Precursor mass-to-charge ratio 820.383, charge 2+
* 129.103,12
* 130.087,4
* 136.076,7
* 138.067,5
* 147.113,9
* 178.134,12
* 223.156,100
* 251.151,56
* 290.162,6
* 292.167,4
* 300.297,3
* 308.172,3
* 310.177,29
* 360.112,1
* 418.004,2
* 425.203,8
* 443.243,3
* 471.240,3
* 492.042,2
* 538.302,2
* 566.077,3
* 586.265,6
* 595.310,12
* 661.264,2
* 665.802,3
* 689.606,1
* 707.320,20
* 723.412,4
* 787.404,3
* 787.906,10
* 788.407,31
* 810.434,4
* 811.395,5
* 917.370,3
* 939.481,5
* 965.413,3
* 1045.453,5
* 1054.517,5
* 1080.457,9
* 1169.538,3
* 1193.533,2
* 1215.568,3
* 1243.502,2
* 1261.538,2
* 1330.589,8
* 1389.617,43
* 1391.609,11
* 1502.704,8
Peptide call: HIGYDDESKGLDYK [secure]
Modified residues: none
Formula: C72H106N18O26
Bond coverage: 12 of 13
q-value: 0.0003
Source protein: S-adenosylmethionine synthase (PF3D7_0922200, Q7K6A4)
Neutral mass: 1638.751 Da
Residues whose order the peaks leave open: G10-L11
Fragment matches:
* 129.103,12 y1-H2O+
* 130.087,4 y1-NH3+
* 136.076,7 imm(Y)
* 138.067,5 ?
* 147.113,9 y1+
* 178.134,12 ?
* 223.156,100 a2+
* 251.151,56 b2+
* 290.162,6 b3-H2O+
* 292.167,4 y2-H2O+
* 300.297,3 ?
* 308.172,3 b3+
* 310.177,29 y2+
* 360.112,1 ?
* 418.004,2 ?
* 425.203,8 y3+
* 443.243,3 a4+
* 471.240,3 b4+
* 492.042,2 ?
* 538.302,2 ?
* 566.077,3 ?
* 586.265,6 b5+
* 595.310,12 y5+
* 661.264,2 ?
* 665.802,3 b12++
* 689.606,1 ?
* 707.320,20 ?
* 723.412,4 y6+
* 787.404,3 ?
* 787.906,10 ?
* 788.407,31 ?
* 810.434,4 y7+
* 811.395,5 ?
* 917.370,3 b8+
* 939.481,5 y8+
* 965.413,3 ?
* 1045.453,5 b9+
* 1054.517,5 y9+
* 1080.457,9 ?
* 1169.538,3 y10+
* 1193.533,2 ?
* 1215.568,3 b11+
* 1243.502,2 ?
* 1261.538,2 ?
* 1330.589,8 b12+
* 1389.617,43 y12+
* 1391.609,11 ?
* 1502.704,8 y13+

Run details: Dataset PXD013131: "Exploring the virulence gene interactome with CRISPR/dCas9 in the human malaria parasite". The sample analysed here came from Plasmodium falciparum 3D7. The sample: strain: 3D7. Peptides were generated by digestion with trypsin. Fragmentation by HCD; spectra measured on Q Exactive HF-X.